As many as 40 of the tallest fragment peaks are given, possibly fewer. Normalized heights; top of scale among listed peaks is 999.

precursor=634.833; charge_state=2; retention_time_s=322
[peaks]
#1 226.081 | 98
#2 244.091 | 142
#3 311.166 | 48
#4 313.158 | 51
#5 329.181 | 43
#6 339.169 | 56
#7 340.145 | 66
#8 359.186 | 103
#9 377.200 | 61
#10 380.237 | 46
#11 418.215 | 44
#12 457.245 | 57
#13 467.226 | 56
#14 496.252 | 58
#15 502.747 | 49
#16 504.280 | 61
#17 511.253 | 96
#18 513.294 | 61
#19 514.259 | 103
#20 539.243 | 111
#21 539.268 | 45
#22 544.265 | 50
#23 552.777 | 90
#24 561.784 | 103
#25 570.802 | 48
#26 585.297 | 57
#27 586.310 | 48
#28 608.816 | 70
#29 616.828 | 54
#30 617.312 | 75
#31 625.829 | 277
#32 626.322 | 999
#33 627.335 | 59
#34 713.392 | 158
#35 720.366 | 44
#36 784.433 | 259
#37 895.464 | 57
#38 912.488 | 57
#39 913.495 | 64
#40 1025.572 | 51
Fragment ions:
  226.081 b2-H2O
  244.091 b2
  329.181 a3
  339.169 b3-H2O
  340.145 b3-NH3
  359.186 y3-H2O
  377.200 y3
  467.226 b4-H2O
  496.252 y4-H2O
  502.747 b9-NH3²⁺
  504.280 y9-H2O²⁺
  511.253 b9²⁺
  513.294 y9²⁺
  514.259 y4
  539.243 b5-NH3
  552.777 b10-H2O²⁺
  561.784 b10²⁺
  570.802 y10²⁺
  585.297 y5
  625.829 precursor-H2O²⁺
  626.322 precursor-NH3²⁺
  713.392 y6
  784.433 y7
  895.464 y8-NH3
  912.488 y8
  913.495 y8 isotope
  1025.572 y9
Call: QDIQAKAHETK (prob. 99%)
Modified residues: none
Explained intensity: 83%
Backbone bonds with an ion: 10 of 10
Taxon: Cicer arietinum
Residues whose order the peaks leave open: none

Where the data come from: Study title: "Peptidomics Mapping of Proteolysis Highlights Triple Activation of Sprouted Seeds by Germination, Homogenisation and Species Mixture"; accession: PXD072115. Instrument: timsTOF Pro.